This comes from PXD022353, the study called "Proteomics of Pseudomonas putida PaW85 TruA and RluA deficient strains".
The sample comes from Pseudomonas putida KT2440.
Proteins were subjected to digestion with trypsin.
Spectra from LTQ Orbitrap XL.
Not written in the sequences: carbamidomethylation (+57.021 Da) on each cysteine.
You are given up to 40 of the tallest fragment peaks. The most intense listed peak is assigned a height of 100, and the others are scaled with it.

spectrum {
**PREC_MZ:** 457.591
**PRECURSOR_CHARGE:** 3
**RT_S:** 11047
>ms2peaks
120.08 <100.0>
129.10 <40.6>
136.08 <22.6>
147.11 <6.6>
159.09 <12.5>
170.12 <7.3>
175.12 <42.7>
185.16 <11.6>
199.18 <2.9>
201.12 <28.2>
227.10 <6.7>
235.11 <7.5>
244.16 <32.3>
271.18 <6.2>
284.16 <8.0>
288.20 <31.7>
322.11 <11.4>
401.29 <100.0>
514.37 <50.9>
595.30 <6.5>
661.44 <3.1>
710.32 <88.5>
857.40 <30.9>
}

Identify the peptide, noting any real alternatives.
FRAGYDFLLLR
Posterior probability: 0.99

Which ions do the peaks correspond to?
y1 (175.12), y2 (288.20), y3 (401.29), y4 (514.37), y5 (661.44), b5 (595.30), b6 (710.32), b7 (857.40), y2-NH3 (271.18), Imm-F (120.08), Imm-Y (136.08)

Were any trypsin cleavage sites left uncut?
Missed cleavage count: 1; located after R2.

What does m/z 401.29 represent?
It is y3 at m/z 401.29: the last 3 residues (LLR), charge 1+.